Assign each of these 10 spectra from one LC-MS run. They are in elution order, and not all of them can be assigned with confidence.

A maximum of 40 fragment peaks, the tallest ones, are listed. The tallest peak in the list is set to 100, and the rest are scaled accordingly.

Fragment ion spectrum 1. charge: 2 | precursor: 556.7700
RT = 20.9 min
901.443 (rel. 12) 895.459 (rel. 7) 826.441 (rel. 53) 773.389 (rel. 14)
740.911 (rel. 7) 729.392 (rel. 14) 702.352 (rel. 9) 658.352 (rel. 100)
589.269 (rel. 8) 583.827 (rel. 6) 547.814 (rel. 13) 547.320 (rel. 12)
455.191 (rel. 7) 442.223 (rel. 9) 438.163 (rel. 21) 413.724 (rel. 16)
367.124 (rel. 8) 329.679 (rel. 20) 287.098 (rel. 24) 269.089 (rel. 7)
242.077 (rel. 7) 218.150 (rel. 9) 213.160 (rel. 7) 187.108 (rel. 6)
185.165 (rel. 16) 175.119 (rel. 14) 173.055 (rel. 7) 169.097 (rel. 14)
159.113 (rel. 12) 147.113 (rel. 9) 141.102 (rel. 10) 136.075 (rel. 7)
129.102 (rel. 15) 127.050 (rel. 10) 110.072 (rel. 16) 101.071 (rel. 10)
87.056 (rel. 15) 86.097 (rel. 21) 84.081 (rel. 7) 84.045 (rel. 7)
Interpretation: N(deam)GNPAPGSELR (prob. 75%)
Measured neutral mass: 1111.525 Da
Ion assignments: 175.119 y(1), 658.352 y(6), 329.679 y(6)(2+), 729.392 y(7), 826.441 y(8), 413.724 y(8)(2+), 173.055 b(2), 287.098 b(3), 455.191 b(5), 269.089 b(3)-18, 367.124 b(4)-17, 438.163 b(5)-17, 141.102 internal PA-28, 169.097 internal PA, 84.045 imm. E-18, 86.097 imm. L/I, 87.056 imm. N

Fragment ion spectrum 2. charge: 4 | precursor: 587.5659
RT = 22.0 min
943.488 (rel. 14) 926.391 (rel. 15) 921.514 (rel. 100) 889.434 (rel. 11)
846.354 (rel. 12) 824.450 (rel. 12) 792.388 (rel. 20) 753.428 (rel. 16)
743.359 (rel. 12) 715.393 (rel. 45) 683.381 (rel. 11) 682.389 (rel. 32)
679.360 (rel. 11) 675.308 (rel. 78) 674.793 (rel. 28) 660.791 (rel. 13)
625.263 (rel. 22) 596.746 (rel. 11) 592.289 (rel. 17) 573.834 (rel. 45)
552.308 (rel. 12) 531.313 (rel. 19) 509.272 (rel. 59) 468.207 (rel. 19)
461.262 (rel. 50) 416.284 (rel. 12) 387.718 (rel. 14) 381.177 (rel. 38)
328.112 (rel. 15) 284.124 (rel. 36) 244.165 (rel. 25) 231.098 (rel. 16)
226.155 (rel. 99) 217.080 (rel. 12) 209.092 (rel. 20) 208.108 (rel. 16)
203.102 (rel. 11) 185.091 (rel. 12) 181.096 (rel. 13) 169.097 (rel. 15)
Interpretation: QPSPPADPKPADPKPAAPQAAAPK (prob. 90%)
Theoretical neutral mass: 2346.2332 Da
Measured neutral mass: 2346.234 Da
Order not shown by the fragments: Q1-D7, P8-K9, P10-D12, P13-K14, P15-A16, P18-A22, P23-K24
Ion assignments: 244.165 y(2), 682.389 y(7), 753.428 y(8), 921.514 y(10), 461.262 y(10)(2+), 573.834 y(12)(2+), 715.393 y(15)(2+), 552.308 y(17)(3+), 226.155 y(2)-18, 208.108 b(2)-18, 209.092 b(2)-17, 675.308 b(7)-18, 592.289 b(12)-18(2+), 169.097 internal PA, 185.091 internal PS, 284.124 internal PAD, 381.177 internal PPAD, 509.272 internal PADPK

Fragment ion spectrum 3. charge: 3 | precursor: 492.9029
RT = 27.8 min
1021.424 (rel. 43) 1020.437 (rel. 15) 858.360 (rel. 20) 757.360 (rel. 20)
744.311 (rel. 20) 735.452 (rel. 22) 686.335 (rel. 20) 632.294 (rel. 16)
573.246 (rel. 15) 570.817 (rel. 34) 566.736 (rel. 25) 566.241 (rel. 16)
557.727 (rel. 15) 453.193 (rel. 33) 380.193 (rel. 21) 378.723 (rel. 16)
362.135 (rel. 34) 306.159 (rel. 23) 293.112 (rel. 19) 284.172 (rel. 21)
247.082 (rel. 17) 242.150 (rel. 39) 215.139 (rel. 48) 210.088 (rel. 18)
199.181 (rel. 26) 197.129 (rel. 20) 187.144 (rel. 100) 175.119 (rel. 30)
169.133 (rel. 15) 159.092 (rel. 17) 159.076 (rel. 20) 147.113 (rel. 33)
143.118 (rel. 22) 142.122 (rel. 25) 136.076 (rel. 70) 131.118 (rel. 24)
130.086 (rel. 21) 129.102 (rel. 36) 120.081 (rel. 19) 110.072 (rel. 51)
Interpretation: LTLQYNTDEN(deam)HK (prob. 85%); or LTLQYN(deam)TDENHK (prob. 5%)
Theoretical neutral mass: 1475.6892 Da
Measured neutral mass: 1475.687 Da
Order not shown by the fragments: L1-T2, L3-Q4, T7-N10
Ion assignments for the first candidate: 147.113 y(1), 284.172 y(2), 744.311 y(6), 858.360 y(7), 1021.424 y(8), 215.139 b(2), 129.102 y(1)-18, 130.086 y(1)-17, 566.241 y(9)-18(2+), 566.736 y(9)-17(2+), 197.129 b(2)-18, 187.144 a(2), 242.150 internal LQ, 110.072 imm. H, 136.076 imm. Y

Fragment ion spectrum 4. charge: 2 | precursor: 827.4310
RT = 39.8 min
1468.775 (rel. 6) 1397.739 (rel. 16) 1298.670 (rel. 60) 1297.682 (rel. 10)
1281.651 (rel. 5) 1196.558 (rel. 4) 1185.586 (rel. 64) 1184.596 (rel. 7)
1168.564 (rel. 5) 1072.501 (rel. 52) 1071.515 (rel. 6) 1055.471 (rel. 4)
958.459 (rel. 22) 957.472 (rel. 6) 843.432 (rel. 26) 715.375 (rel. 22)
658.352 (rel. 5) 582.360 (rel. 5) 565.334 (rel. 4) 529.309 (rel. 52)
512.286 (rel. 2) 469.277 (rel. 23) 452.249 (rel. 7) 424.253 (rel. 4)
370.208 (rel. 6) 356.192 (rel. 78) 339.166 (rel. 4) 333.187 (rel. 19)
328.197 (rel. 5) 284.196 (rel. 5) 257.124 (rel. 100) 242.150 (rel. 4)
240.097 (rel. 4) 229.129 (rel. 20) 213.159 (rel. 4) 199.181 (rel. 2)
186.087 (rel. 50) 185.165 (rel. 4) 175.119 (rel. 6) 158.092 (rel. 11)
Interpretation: NAAVILNN(deam)QGEPVGTR (prob. 95%); or NAAVILN(deam)NQGEPVGTR (prob. 5%)
Theoretical neutral mass: 1652.8482 Da
Measured neutral mass: 1652.847 Da
Order not shown by the fragments: N1-A2, P12-V13, G14-T15
Ion assignments for the first candidate: 175.119 y(1), 333.187 y(3), 529.309 y(5), 658.352 y(6), 715.375 y(7), 843.432 y(8), 958.459 y(9), 1072.501 y(10), 1185.586 y(11), 1298.670 y(12), 1397.739 y(13), 1468.775 y(14), 186.087 b(2), 257.124 b(3), 356.192 b(4), 469.277 b(5), 582.360 b(6), 512.286 y(5)-17, 1055.471 y(10)-17, 1168.564 y(11)-17, 1281.651 y(12)-17, 240.097 b(3)-17, 339.166 b(4)-17, 452.249 b(5)-17, 565.334 b(6)-17, 158.092 a(2), 229.129 a(3), 328.197 a(4), 185.165 internal VI-28, 213.159 internal VI, 242.150 internal AAV, 284.196 internal AVI

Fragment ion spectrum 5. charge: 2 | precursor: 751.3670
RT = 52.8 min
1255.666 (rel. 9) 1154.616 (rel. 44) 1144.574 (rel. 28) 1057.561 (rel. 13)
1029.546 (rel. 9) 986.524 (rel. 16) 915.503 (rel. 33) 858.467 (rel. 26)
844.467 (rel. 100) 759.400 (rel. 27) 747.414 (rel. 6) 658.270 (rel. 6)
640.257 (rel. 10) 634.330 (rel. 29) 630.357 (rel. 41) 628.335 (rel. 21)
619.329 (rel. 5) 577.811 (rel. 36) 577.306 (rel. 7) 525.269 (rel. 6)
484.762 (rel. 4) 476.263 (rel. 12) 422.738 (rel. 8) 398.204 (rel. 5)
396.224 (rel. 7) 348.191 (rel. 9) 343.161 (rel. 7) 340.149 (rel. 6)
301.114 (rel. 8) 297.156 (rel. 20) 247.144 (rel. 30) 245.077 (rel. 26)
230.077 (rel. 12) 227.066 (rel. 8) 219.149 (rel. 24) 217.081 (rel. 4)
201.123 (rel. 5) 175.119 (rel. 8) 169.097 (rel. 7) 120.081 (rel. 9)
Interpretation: EDLN(deam)NAPIGTGPFR (prob. 98%)
Theoretical neutral mass: 1500.7209 Da
Measured neutral mass: 1500.719 Da
Order not shown by the fragments: E1-D2, G11-F13
Ion assignments: 175.119 y(1), 476.263 y(4), 577.306 y(5), 634.330 y(6), 747.414 y(7), 844.467 y(8), 422.738 y(8)(2+), 915.503 y(9), 1029.546 y(10), 1144.574 y(11), 245.077 b(2), 658.270 b(6), 227.066 b(2)-18, 340.149 b(3)-18, 640.257 b(6)-18, 217.081 a(2), 169.097 internal AP, 230.077 internal N(deam)N, 301.114 internal N(deam)NA, 343.161 internal LN(deam)N, 396.224 internal NAPI, 120.081 imm. F

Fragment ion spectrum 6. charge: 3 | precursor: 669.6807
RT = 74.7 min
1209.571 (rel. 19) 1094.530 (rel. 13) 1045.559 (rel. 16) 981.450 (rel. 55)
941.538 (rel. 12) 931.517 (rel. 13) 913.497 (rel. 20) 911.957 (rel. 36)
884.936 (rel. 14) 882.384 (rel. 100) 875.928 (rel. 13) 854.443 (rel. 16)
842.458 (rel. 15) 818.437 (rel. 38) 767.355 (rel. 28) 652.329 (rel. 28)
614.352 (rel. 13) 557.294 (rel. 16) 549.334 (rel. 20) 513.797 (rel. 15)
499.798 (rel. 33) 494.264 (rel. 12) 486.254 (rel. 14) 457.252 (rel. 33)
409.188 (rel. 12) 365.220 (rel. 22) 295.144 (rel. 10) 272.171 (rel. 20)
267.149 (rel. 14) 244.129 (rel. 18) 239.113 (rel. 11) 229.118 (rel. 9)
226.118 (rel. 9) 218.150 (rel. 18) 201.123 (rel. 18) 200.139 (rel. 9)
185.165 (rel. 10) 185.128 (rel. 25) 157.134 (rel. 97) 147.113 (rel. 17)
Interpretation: AIDKEIKDIVN(deam)DSAEFAK (prob. 99%)
Theoretical neutral mass: 2006.0208 Da
Measured neutral mass: 2006.020 Da
Order not shown by the fragments: A1-I2, K4-E5, I6-K7, S13-A14
Ion assignments: 147.113 y(1), 218.150 y(2), 365.220 y(3), 494.264 y(4), 652.329 y(6), 767.355 y(7), 882.384 y(8), 981.450 y(9), 1094.530 y(10), 1209.571 y(11), 854.443 y(15)(2+), 911.957 y(16)(2+), 185.128 b(2), 557.294 b(5), 913.497 b(8), 457.252 b(8)(2+), 513.797 b(9)(2+), 200.139 y(2)-18, 201.123 y(2)-17, 157.134 a(2), 229.118 internal ID, 244.129 internal DK, 486.254 internal IDKE

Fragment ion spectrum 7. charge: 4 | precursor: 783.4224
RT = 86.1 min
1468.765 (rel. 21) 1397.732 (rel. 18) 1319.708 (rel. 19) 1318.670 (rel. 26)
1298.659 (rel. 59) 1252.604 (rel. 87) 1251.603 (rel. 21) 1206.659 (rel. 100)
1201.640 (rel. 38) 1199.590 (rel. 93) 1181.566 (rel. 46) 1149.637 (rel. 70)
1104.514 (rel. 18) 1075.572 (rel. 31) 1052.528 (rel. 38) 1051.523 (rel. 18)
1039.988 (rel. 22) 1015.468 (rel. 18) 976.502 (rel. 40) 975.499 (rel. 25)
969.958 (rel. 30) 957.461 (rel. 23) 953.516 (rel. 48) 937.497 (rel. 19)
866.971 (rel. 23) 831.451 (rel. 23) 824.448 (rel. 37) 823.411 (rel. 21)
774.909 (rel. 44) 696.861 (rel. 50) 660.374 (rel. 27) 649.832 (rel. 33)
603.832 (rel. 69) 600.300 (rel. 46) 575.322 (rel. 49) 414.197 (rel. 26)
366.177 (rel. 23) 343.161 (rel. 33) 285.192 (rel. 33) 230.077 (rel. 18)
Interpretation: AIIESGRN(deam)DIEVVAINDLGPVETNAHLLR picked at isotope +1 (prob. 90%)
Theoretical neutral mass: 3128.6466 Da
Measured neutral mass: 3129.660 Da (M+1 peak)
Order not shown by the fragments: A1-D9, I10-E11, N16-D17, P20-V21, E22-R29
Ion assignments: 953.516 y(8), 1149.637 y(10), 575.322 y(10)(2+), 1206.659 y(11), 603.832 y(11)(2+), 660.374 y(12)(2+), 774.909 y(14)(2+), 831.451 y(15)(2+), 866.971 y(16)(2+), 957.461 b(9), 1199.590 b(11), 600.300 b(11)(2+), 1298.659 b(12), 649.832 b(12)(2+), 1397.732 b(13), 1468.765 b(14), 1052.528 b(10)-18, 230.077 internal ND, 343.161 internal IND, 414.197 internal AIND

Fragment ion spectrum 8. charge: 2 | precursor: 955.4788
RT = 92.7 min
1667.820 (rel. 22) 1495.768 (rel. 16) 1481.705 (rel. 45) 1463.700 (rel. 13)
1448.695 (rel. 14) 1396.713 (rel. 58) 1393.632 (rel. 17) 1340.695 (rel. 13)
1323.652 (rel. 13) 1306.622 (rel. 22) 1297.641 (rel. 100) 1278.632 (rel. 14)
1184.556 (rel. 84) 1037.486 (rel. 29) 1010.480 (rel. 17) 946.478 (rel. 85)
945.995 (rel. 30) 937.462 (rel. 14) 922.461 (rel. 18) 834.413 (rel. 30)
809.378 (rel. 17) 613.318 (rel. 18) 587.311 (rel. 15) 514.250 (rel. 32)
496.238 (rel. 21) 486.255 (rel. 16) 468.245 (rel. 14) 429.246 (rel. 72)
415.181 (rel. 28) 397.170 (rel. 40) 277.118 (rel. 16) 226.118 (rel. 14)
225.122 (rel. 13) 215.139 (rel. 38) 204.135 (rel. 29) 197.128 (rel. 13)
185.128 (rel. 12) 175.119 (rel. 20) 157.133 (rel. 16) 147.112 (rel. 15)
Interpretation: ELGDVVLFDIAEGTPQGK and a sodium ion in place of a proton (+21.982 Da), position not fixed by the fragments (prob. 90%)
Measured neutral mass: 1908.943 Da
Ion assignments: 147.112 y(1), 204.135 y(2), 429.246 y(4), 587.311 y(6), 809.378 y(8), 922.461 y(9), 1037.486 y(10), 1184.556 y(11), 1297.641 y(12), 1396.713 y(13), 1495.768 y(14), 1667.820 y(16), 834.413 y(16)(2+), 415.181 b(4), 514.250 b(5), 613.318 b(6), 1323.652 b(12), 1481.705 b(14), 225.122 b(2)-18, 397.170 b(4)-18, 496.238 b(5)-18, 1463.700 b(14)-18, 215.139 a(2), 486.255 a(5), 946.478 precursor-18(2+), 157.133 internal IA-28, 185.128 internal IA, 226.118 internal PQ

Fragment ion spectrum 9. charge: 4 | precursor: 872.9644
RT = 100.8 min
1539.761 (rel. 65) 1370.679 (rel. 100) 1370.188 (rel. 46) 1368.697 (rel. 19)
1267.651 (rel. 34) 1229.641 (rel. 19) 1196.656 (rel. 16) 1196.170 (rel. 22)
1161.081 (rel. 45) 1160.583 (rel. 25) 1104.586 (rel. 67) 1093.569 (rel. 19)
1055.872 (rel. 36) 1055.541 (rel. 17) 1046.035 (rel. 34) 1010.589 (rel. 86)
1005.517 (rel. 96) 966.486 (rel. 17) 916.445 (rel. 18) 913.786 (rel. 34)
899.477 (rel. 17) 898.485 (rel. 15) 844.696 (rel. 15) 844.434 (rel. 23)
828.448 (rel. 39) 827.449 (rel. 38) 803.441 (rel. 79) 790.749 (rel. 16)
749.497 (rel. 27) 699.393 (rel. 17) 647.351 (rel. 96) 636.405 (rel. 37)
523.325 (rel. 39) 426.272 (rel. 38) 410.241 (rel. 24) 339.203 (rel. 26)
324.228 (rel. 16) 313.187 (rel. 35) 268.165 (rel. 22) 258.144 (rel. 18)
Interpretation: IPLGAALIPNAHSAAPGFHIGNTYVMAGVPEVFR picked at isotope +1 (prob. 90%)
Theoretical neutral mass: 3486.8235 Da
Measured neutral mass: 3487.828 Da (M+1 peak)
Order not shown by the fragments: I1-L3, G4-A6, P9-H12, S13-A15, P16-I20, G21-N22, M26-A27, G28-V29, P30-R34
Ion assignments: 647.351 y(5), 803.441 y(7), 1005.517 y(9), 1104.586 y(10), 1267.651 y(11), 1368.697 y(12), 1539.761 y(14), 1046.035 y(19)(2+), 1160.583 y(22)(2+), 1370.188 y(26)(2+), 913.786 y(26)(3+), 1055.541 y(31)(3+), 324.228 b(3), 523.325 b(6), 636.405 b(7), 749.497 b(8), 699.393 b(15)(2+), 828.448 b(25)(3+), 268.165 internal PLG, 313.187 internal LGAA, 339.203 internal PLGA, 410.241 internal PLGAA, 1055.872 y(31)(3+)+i, 1161.081 y(22)(2+)+i, 1370.679 y(26)(2+)+i

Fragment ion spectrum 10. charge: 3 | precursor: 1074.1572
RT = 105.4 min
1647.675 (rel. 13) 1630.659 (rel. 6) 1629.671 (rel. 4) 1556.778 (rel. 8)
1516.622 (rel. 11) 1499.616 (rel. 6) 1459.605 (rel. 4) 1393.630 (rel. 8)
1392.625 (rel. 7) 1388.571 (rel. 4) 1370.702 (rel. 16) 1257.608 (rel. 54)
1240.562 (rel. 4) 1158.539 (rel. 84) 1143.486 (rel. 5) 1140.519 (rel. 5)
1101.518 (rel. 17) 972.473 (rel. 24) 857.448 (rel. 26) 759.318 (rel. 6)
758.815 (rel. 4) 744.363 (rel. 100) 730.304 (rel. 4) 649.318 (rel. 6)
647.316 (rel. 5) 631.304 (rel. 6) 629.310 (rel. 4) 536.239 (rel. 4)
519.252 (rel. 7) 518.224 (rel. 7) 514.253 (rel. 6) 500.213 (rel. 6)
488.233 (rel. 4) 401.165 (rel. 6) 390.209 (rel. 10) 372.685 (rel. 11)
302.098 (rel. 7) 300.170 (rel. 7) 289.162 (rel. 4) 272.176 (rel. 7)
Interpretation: EFTSALDSYENMAGM(ox)WIVGEDLPQETNR picked at isotope +1 (prob. 45%); or EFTSALDSYENMAGMW(ox)IVGEDLPQETNR picked at isotope +1 (prob. 40%)
Measured neutral mass: 3219.450 Da (M+1 peak)
Ion assignments for the first candidate: 289.162 y(2), 390.209 y(3), 519.252 y(4), 647.316 y(5), 744.363 y(6), 372.685 y(6)(2+), 857.448 y(7), 972.473 y(8), 1101.518 y(9), 1158.539 y(10), 1257.608 y(11), 629.310 y(11)(2+), 1370.702 y(12), 1556.778 y(13), 536.239 b(5), 649.318 b(6), 1143.486 b(10), 1388.571 b(12), 1459.605 b(13), 1516.622 b(14), 1140.519 y(10)-18, 518.224 b(5)-18, 631.304 b(6)-18, 272.176 internal WI-28, 300.170 internal WI, 302.098 internal GED, 401.165 internal VGED

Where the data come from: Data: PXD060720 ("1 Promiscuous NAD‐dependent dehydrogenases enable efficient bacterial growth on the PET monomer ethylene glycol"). Derived from Paracoccus denitrificans SD1. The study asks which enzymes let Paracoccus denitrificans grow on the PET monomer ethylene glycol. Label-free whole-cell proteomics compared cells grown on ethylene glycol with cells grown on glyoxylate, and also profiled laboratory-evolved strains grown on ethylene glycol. Sample conditions: material: cells. Protein digestion was performed with trypsin. Setup: Orbitrap Exploris 480, HCD.